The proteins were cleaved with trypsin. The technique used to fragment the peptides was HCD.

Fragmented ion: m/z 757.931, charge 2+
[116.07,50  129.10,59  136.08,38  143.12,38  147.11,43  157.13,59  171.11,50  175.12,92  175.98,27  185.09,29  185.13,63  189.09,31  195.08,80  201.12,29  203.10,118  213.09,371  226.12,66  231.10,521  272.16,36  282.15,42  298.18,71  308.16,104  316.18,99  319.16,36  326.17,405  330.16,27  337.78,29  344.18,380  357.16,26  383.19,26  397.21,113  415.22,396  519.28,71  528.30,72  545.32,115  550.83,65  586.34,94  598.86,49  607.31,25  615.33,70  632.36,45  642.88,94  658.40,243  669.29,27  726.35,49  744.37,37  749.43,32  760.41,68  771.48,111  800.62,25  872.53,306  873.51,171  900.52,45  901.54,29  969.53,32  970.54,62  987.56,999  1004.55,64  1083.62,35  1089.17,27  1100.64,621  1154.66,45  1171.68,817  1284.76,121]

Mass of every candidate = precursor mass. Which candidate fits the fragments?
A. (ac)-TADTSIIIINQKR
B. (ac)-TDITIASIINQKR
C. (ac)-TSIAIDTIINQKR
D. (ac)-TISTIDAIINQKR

Option: C; peptide: (ac)-TSIAIDTIINQKR. Matching the b and y ions to the spectrum gives 6 for A, 6 for B, 18 for C and 9 for D.

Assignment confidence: 99%
Fragment assignments: [(175.12, "y1"), (545.32, "y4"), (658.40, "y5"), (771.48, "y6"), (872.53, "y7"), (987.56, "y8"), (1100.64, "y9"), (550.83, "y9 2+"), (1171.68, "y10"), (586.34, "y10 2+"), (1284.76, "y11"), (642.88, "y11 2+"), (231.10, "b2"), (344.18, "b3"), (415.22, "b4"), (528.30, "b5"), (744.37, "b7"), (970.54, "b9"), (1083.62, "y9-NH3"), (1154.66, "y10-NH3"), (213.09, "b2-H2O"), (326.17, "b3-H2O"), (397.21, "b4-H2O"), (116.07, "a1"), (203.10, "a2"), (316.18, "a3"), (157.13, "int IA-CO"), (185.13, "int IA"), (201.12, "int SI"), (272.16, "int SIA"), (330.16, "int IDT")]